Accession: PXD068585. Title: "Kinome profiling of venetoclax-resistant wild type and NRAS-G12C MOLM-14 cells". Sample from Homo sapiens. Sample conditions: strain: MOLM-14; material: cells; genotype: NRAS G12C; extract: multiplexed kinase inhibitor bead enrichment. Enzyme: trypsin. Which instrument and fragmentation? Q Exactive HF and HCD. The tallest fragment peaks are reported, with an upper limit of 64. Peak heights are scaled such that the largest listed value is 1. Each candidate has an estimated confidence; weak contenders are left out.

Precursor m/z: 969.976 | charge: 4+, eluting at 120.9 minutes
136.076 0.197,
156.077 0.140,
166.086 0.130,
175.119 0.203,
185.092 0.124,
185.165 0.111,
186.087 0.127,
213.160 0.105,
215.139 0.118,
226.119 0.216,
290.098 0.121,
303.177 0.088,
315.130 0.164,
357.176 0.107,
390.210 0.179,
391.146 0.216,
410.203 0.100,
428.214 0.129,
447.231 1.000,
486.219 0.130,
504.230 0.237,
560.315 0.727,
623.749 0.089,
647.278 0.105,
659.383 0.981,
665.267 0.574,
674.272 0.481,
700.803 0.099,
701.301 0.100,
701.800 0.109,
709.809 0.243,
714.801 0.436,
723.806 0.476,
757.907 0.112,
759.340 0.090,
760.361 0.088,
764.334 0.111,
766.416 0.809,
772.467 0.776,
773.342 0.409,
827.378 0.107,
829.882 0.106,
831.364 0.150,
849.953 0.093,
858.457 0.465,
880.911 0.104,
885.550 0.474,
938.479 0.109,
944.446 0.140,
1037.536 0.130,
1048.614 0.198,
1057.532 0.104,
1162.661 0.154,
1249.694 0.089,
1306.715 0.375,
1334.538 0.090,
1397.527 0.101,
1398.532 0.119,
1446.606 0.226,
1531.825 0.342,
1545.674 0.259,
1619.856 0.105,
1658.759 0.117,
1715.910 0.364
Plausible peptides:
1) VMDM[Oxidation]LHSM[Oxidation]GPDTVVITSSDLPSPQGSNYLIVLGSQR (45%)
2) VM[Oxidation]DMLHSM[Oxidation]GPDTVVITSSDLPSPQGSNYLIVLGSQR (30%)
3) VM[Oxidation]DM[Oxidation]LHSMGPDTVVITSSDLPSPQGSNYLIVLGSQR (20%)
The site of the modification is ambiguous.
Source protein: Pyridoxal kinase (PDXK, O00764)
Location: 171-206
Observed mass: 3875.875 Da
Peak assignments (top candidate): 175.119 is y1; 303.177 is y2; 390.210 is y3; 447.231 is y4; 560.315 is y5; 659.383 is y6; 772.467 is y7; 885.550 is y8; 1048.614 is y9; 1162.661 is y10; 1249.694 is y11; 1306.715 is y12; 1531.825 is y14; 766.416 is y14++; 1715.910 is y16; 858.457 is y16++; 623.749 is b11++; 674.272 is b12++; 1446.606 is b13; 723.806 is b13++; 1545.674 is b14; 773.342 is b14++; 1658.759 is b15; 829.882 is b15++; 757.907 is y14-NH3++; 665.267 is b12-H2O++; 714.801 is b13-H2O++; 764.334 is b14-H2O++; 185.092 is internal PS; 185.165 is internal VI-CO; 186.087 is internal QG; 213.160 is internal VI; 215.139 is internal IT; 226.119 is internal PQ; 290.098 is internal SSD; 391.146 is internal TSSD; 410.203 is internal PSPQ; 647.278 is internal PQGSNY; 136.076 is imm. Y